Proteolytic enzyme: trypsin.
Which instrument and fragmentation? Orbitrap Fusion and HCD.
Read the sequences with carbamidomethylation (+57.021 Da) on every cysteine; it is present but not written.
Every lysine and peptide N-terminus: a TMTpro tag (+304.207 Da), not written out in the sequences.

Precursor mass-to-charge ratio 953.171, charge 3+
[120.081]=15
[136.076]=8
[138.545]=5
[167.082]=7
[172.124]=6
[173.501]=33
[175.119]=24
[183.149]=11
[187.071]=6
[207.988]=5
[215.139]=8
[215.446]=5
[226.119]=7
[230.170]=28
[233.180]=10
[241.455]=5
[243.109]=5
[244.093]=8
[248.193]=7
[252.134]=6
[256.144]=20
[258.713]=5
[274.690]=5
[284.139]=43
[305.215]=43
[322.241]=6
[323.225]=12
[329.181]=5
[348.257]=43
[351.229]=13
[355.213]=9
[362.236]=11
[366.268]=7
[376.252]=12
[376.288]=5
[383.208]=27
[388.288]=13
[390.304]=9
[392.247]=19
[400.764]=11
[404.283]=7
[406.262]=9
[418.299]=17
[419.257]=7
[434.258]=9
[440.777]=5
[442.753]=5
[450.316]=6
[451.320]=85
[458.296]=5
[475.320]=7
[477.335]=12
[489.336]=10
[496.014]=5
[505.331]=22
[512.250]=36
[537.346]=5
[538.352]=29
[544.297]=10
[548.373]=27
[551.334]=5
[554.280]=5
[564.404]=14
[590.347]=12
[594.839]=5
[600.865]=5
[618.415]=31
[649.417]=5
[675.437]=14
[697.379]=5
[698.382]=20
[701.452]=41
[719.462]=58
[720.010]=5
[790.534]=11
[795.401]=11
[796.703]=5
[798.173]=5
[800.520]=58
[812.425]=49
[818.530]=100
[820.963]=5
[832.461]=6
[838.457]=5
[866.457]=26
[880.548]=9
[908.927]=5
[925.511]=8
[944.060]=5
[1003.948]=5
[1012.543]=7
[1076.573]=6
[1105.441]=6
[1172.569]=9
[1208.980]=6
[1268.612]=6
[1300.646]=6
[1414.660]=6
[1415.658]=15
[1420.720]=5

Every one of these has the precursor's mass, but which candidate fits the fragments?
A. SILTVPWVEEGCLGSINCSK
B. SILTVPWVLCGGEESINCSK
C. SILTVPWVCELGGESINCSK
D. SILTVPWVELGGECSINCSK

Answer: D (SILTVPWVELGGECSINCSK). Matched b and y ions per candidate: 11 for A, 11 for B, 11 for C and 13 for D.

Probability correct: 99%
Peak labels: 451.320 [y1] | 538.352 [y2] | 698.382 [y3] | 812.425 [y4] | 925.511 [y5] | 1012.543 [y6] | 1172.569 [y7] | 1415.658 [y10] | 392.247 [b1] | 505.331 [b2] | 618.415 [b3] | 719.462 [b4] | 818.530 [b5] | 795.401 [y4-17] | 701.452 [b4-18] | 800.520 [b5-18] | 477.335 [a2] | 790.534 [a5] | 244.093 [int(GGE)] | 383.208 [int(VPW)] | 512.250 [int(PWVE)] | 305.215 [whole tag]